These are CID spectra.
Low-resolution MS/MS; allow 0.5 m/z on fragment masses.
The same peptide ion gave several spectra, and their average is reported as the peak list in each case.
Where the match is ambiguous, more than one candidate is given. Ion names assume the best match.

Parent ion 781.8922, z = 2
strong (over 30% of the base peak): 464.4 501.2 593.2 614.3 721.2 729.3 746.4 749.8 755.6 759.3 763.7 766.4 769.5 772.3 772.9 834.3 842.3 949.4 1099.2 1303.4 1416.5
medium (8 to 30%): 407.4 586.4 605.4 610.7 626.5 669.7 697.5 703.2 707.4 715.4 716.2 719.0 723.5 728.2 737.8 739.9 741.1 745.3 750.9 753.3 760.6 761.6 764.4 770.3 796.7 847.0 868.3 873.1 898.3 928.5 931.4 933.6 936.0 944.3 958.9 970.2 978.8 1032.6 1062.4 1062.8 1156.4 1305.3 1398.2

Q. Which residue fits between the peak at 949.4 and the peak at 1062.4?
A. A residue mass of 113.1, that of leucine or isoleucine (L/I), matches the observed gap of 113.0.

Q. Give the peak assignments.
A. 949.4 [y8], 1416.5 [b12], 729.3 [b6], 772.9 [parent-18^2], 1303.4 [b11], 721.2 [y6], 842.3 [b7], 593.2 [y5], 501.2 [b4], 1099.2 [b9], 834.3 [y7], 464.4 [y4], 614.3 [b5], 605.4 [y10^2], 1156.4 [b10], 669.7 [y11^2], 970.2 [b8], 1062.4 [y9], 703.2 [y6-18], 931.4 [y8-18]

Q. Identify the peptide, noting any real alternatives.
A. Q(pyro)LEM(ox)LDLQEGFIK
Certainty: very high

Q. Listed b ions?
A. b4, b5, b6, b7, b8, b9, b10, b11 and b12.

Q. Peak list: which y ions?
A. y4, y5, y6, y7, y8, y9, y10 and y11.

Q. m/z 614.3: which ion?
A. At m/z 614.3: b5, corresponding to the first 5 residues (QLEML), charge 1+.

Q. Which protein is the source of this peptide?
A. 26S proteasome regulatory subunit 6B homolog (rpt3, O74894), residues 19 to 31.